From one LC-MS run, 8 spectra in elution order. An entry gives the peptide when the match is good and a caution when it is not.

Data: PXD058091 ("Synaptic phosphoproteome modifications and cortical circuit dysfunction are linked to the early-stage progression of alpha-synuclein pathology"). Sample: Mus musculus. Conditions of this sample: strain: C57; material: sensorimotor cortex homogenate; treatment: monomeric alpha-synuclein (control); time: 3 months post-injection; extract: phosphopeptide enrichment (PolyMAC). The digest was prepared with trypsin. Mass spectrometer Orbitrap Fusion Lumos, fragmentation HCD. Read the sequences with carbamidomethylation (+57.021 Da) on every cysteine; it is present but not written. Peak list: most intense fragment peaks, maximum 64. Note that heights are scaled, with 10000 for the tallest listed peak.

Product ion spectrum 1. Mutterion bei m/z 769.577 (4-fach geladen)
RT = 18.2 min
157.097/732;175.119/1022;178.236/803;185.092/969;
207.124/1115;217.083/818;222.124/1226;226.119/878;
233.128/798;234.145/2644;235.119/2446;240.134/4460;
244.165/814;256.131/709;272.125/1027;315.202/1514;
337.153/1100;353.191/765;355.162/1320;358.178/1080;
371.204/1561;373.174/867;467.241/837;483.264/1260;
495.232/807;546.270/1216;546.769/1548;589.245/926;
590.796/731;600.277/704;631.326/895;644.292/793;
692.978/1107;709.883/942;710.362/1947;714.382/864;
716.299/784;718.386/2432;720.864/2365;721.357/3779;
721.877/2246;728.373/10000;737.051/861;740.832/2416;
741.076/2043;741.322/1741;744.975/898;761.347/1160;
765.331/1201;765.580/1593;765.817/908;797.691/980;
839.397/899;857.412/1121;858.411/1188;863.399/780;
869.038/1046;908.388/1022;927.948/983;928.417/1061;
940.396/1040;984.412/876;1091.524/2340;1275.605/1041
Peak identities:
  234.145 y2+
  240.134 b2-H2O+
  353.191 y3-H2O+
  355.162 b3-H2O+
  358.178 PPY internal
  371.204 y3+
  373.174 b3+
  495.232 PPYH internal
  546.270 y9++
  546.769 y9++ M+1
  589.245 b5+
  631.326 y5+
  710.362 y6-H2O+
  728.373 y6+
  765.331 precursor-NH3++++
  765.580 precursor-NH3++++ M+1
  839.397 y7-H2O+
  857.412 y7+
  858.411 y7+ M+1
  1091.524 y9+
  1275.605 y11+
Leading candidate: EKDTDSTGS[Phospho]PDRDGMQPSPHEPPYHSK
Est. probability: 55%
Next best: EKDTDS[Phospho]TGSPDRDGMQPSPHEPPYHSK, probability 15%; EKDTDST[Phospho]GSPDRDGMQPSPHEPPYHSK, probability 10%; EKDTDSTGSPDRDGMQPS[Phospho]PHEPPYHSK, probability 5%
Positional isomers that this scan does not fully resolve.
Organism: Mus musculus

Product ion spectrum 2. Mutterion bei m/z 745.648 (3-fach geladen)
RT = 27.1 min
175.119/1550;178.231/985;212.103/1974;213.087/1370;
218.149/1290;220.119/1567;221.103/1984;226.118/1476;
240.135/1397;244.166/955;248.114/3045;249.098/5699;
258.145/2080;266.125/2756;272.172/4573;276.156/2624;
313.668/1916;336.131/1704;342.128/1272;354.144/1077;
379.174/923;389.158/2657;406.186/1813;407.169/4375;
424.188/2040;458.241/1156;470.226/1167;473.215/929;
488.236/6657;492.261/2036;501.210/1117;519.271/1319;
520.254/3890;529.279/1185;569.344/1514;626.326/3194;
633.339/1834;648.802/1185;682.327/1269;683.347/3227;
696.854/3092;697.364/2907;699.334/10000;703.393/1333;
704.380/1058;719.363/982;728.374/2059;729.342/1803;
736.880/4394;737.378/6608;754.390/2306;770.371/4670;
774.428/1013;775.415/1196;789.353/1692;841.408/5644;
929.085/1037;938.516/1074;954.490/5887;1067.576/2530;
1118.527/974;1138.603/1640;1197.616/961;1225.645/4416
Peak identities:
  175.119 y1+
  272.172 y2+
  313.668 y6++
  458.241 y4+
  529.279 y5+
  626.326 y6+
  683.347 y7+
  754.390 y8+
Leading candidate: GAASGPSAAEEAGS[Phospho]EEAGPAGEPR
Est. probability: 50%
Next best: GAAS[Phospho]GPSAAEEAGSEEAGPAGEPR, probability 25%; GAASGPS[Phospho]AAEEAGSEEAGPAGEPR, probability 15%
Positional isomers that this scan does not fully resolve.
Organism: Mus musculus

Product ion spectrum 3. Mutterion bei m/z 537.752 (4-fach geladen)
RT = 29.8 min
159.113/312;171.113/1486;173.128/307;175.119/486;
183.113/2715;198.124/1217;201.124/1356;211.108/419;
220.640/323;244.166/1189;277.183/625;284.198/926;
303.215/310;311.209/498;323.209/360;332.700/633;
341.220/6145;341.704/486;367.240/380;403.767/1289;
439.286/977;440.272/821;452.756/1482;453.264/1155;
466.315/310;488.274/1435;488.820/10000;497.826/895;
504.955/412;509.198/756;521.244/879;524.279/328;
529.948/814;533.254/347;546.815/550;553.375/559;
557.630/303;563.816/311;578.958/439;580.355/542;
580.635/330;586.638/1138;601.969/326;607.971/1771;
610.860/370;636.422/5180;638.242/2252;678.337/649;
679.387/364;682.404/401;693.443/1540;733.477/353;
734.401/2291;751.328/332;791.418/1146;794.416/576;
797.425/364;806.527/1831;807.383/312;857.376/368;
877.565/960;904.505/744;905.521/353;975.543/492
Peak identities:
  201.124 a2+
  211.108 b2-H2O+
  220.640 y3++
  277.183 y4++
  303.215 y2+
  332.700 y5-H2O++
  341.704 y5++
  440.272 y3+
  533.254 precursor-H2O++++
  546.815 y9-H3PO4++
  610.860 y10-H3PO4++
  679.387 y11-H3PO4++
  682.404 y5+
  794.416 y13-H3PO4++
  797.425 y6+
Leading candidate: EVSM[Oxidation]DDHKLS[Phospho]LDELHRK
Est. probability: 90%
Intensity explained: 11%; Organism: Mus musculus

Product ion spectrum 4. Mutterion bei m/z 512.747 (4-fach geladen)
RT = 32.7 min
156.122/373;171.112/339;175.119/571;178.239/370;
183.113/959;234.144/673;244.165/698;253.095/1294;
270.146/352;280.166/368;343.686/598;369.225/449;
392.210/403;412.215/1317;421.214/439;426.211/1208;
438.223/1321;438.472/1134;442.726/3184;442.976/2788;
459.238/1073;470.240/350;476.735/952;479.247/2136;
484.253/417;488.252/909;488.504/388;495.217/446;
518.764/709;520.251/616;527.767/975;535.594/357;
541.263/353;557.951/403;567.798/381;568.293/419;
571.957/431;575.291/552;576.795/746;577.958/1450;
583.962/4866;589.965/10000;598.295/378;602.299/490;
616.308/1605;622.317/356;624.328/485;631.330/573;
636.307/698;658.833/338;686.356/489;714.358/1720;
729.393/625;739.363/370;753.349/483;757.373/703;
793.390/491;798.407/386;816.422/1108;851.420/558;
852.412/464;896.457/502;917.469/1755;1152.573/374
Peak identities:
  183.113 b2-H3PO4+
  234.144 y2+
  253.095 a2+
  280.166 b3-H3PO4+
  392.210 y4+
  442.726 y16++++
  442.976 y16++++ M+1
  459.238 y9++
  470.240 PDRT internal
  479.247 y5+
  488.252 precursor-H3PO4++++
  488.504 precursor-H3PO4++++ M+1
  518.764 y10-H2O++
  527.767 y10++
  589.965 y16+++
  598.295 y6-H2O+
  616.308 y6+
  714.358 PDRTPF internal
  729.393 y7+
  798.407 y8-H2O+
  816.422 y8+
  896.457 b8-H3PO4+
  917.469 y9+
Leading candidate: S[Phospho]LPDRTPFHTSLHSGTSK
Est. probability: 75%
Next best: SLPDRT[Phospho]PFHTSLHSGTSK, probability 20%
Positional isomers that this scan does not fully resolve.
Organism: Mus musculus

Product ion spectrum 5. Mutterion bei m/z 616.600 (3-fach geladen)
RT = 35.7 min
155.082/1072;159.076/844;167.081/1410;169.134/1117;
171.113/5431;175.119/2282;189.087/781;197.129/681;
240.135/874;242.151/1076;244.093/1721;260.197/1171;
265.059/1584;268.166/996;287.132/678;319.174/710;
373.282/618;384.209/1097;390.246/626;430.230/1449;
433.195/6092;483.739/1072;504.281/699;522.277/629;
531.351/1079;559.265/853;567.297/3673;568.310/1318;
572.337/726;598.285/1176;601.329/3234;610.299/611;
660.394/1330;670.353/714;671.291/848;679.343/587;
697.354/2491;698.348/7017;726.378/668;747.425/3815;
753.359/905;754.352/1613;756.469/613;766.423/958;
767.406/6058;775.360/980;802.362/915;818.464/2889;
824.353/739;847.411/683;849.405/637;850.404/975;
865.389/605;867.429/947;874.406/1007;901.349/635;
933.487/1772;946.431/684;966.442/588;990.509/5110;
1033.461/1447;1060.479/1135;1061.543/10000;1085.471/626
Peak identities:
  175.119 y1+
  189.087 b2+
  384.209 y7-H3PO4++
  433.195 y7++
  504.281 y4+
  601.329 y5+
  670.353 y6-H3PO4+
  767.406 y7-H3PO4+
  865.389 y7+
  946.431 y8-H2O+
Leading candidate: TSSKESS[Phospho]PVPS[Phospho]PTLDR
Est. probability: 70%
Next best: TSSKES[Phospho]SPVPS[Phospho]PTLDR, probability 10%; TSS[Phospho]KESSPVPS[Phospho]PTLDR, probability 5%
Positional isomers that this scan does not fully resolve.
Organism: Mus musculus
Apparently also in the isolation window: AVAGDASESALLK/2 at m/z 616.33, with b2+ 171.113, b3+ 242.151, y2+ 260.197, y3+ 373.282, y5+ 531.351, y6+ 660.394, y7+ 747.425, y8+ 818.464, y9+ 933.487, y10+ 990.509, y11+ 1061.543

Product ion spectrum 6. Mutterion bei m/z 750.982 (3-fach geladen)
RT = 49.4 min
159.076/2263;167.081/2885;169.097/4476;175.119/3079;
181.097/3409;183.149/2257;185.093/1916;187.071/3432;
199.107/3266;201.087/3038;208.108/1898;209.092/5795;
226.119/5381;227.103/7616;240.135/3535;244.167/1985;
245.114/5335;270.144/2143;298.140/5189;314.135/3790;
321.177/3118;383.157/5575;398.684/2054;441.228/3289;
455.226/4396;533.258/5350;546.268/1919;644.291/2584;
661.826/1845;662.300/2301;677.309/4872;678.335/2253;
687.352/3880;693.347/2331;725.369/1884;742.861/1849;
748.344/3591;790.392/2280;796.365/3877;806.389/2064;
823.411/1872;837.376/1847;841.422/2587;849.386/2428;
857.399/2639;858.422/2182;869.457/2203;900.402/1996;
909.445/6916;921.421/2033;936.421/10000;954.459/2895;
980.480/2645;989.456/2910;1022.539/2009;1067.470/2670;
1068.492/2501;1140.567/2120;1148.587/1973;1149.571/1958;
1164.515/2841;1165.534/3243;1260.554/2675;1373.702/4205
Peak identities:
  175.119 y1+
  226.119 b2-NH3+
  546.268 y4+
  677.309 y5+
  748.344 y6+
  849.386 y7+
  936.421 y8+
  989.456 b9-H3PO4+
  1067.470 y9+
  1164.515 y10+
  1260.554 y11-H2O+
Leading candidate: NKSVS[Phospho]PT[Phospho]VNPMSTAMQNER
Est. probability: 45%
Next best: NKS[Phospho]VS[Phospho]PTVNPMSTAMQNER, probability 40%; NKS[Phospho]VSPT[Phospho]VNPMSTAMQNER, probability 5%
Positional isomers that this scan does not fully resolve.
Organism: Mus musculus

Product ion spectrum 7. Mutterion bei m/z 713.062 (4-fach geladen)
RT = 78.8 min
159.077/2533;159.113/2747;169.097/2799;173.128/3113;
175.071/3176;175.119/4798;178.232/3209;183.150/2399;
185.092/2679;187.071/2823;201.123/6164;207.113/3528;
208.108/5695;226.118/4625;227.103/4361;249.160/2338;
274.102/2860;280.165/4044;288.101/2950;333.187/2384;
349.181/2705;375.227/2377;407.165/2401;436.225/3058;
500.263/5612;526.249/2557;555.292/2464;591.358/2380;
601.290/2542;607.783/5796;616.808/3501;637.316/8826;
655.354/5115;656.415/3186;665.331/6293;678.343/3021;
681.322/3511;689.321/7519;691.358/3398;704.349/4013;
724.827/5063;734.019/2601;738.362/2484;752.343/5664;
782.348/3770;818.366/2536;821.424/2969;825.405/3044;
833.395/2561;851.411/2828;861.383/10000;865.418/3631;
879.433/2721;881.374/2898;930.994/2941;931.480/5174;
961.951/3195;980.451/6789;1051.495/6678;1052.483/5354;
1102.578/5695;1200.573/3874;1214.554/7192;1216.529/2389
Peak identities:
  175.071 b2+
  175.119 y1+
  274.102 SAD internal
  288.101 b3-H2O+
  500.263 y4+
  526.249 y9++
  607.783 y10++
  637.316 y5+
  681.322 y11++
  724.827 y12++
  752.343 y6+
  782.348 y13++
  861.383 y15++
  865.418 y7+
  980.451 y8+
  1051.495 y9+
  1052.483 y19-H2O++
  1214.554 y10+
Leading candidate: SSMASS[Phospho]PISSISADSFYADIDHHTSR
Est. probability: 40%
Next best: SSMASSPIS[Phospho]SISADSFYADIDHHTSR, probability 30%; SSMASSPISS[Phospho]ISADSFYADIDHHTSR, probability 20%; SSMAS[Phospho]SPISSISADSFYADIDHHTSR, probability 10%
Positional isomers that this scan does not fully resolve.
Organism: Mus musculus

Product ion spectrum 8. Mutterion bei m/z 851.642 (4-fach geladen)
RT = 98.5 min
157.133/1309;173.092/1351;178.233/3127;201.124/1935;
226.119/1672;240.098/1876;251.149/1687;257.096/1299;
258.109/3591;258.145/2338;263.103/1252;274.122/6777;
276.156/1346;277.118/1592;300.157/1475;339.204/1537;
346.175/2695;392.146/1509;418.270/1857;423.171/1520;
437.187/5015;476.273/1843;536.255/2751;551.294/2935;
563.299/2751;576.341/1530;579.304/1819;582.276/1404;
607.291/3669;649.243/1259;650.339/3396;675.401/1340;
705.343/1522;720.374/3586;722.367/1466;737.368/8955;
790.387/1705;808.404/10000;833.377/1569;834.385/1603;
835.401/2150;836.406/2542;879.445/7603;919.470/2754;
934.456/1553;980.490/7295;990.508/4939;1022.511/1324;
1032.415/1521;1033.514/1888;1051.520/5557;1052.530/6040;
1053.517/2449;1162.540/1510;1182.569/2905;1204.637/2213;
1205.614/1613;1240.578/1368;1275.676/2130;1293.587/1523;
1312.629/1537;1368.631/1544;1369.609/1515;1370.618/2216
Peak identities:
  201.124 y2-NH3+
  251.149 b2+
  258.145 GSI internal
  300.157 LAD internal
  339.204 PQL internal
  418.270 y4+
  551.294 b5+
  576.341 y6+
  675.401 y7+
  919.470 y9+
  990.508 y10+
  1032.415 b10-H2O+
  1204.637 y12+
  1240.578 y24-H2O++
  1275.676 y13+
Leading candidate: HLSNVS[Phospho]STGSIDMVDS[Phospho]PQLATLADEVSASLAK
Est. probability: 20%
Next best: HLSNVSS[Phospho]TGSIDMVDS[Phospho]PQLATLADEVSASLAK, probability 20%; HLSNVS[Phospho]STGS[Phospho]IDMVDSPQLATLADEVSASLAK, probability 10%; HLSNVSSTGS[Phospho]IDMVDS[Phospho]PQLATLADEVSASLAK, probability 10%
Positional isomers that this scan does not fully resolve.
Apparently also in the isolation window: LCYVALDFEQEMATAASSSSLEK/3 at m/z 850.73, with b2+ 274.122, y2+ 276.156, b3+ 437.187, y4+ 476.273, b4+ 536.255, y5+ 563.299, b5+ 607.291, b6+ 720.374, y7+ 737.368, y8+ 808.404, b7+ 835.401, y9+ 879.445, y10+ 980.490, y11+ 1051.520, y12+ 1182.569